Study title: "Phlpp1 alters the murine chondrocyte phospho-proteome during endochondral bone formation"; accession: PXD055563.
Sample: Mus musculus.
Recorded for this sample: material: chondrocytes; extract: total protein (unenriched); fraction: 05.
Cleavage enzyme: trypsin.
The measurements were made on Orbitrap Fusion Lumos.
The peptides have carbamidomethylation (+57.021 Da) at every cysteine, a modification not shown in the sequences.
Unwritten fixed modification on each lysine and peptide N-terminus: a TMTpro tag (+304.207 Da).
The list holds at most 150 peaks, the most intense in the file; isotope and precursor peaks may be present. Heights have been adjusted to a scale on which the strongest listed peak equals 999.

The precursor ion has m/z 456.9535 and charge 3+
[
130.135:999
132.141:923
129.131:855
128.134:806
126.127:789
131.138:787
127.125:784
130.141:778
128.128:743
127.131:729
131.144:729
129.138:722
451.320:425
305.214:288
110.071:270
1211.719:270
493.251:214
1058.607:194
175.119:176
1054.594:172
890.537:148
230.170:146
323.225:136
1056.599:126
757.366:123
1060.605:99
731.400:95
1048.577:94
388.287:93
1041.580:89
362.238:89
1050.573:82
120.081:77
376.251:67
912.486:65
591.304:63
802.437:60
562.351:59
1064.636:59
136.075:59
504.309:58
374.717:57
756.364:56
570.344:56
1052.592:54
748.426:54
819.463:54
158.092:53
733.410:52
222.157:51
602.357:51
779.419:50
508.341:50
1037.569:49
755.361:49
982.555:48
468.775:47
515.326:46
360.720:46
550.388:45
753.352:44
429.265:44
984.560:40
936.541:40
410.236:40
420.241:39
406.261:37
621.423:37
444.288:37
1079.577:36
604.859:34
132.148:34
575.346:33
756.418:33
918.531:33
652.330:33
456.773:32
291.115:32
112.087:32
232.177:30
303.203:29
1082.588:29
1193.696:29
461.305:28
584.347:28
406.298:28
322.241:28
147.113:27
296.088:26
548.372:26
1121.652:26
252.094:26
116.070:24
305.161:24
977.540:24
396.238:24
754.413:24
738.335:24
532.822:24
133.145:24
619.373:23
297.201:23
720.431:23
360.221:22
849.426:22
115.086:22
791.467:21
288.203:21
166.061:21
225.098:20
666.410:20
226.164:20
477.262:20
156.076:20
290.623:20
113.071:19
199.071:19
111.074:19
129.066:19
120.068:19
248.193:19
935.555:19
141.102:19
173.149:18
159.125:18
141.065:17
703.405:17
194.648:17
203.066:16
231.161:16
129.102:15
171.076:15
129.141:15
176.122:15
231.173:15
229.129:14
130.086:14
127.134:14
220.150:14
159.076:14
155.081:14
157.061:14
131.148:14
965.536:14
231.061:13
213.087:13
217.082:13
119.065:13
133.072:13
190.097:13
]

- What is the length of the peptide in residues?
  7 residues long.

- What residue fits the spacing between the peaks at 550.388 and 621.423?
  The match is alanine (A): gap 71.035, residue mass 71.037.

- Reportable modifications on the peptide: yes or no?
  No modification to report.

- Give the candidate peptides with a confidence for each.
  RASEAVK, 90%

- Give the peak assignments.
  112.087 [immonium R-17], 126.127 [reporter], 127.125 [reporter], 127.131 [reporter], 127.134 [reporter], 128.128 [reporter], 128.134 [reporter], 129.131 [reporter], 129.138 [reporter], 129.141 [reporter], 130.135 [reporter], 130.141 [reporter], 131.138 [reporter], 131.144 [reporter], 131.148 [reporter], 132.141 [reporter], 132.148 [reporter], 133.145 [reporter], 226.164 [y1^2], 231.161 [b1^2], 305.214 [tag ion], 374.717 [b4^2], 410.236 [b5^2], 451.320 [y1], 515.326 [b2-17], 550.388 [y2], 602.357 [b3-17], 621.423 [y3], 720.431 [a4], 731.400 [b4-17], 748.426 [b4], 791.467 [a5], 802.437 [b5-17], 819.463 [b5], 890.537 [a6], 918.531 [b6]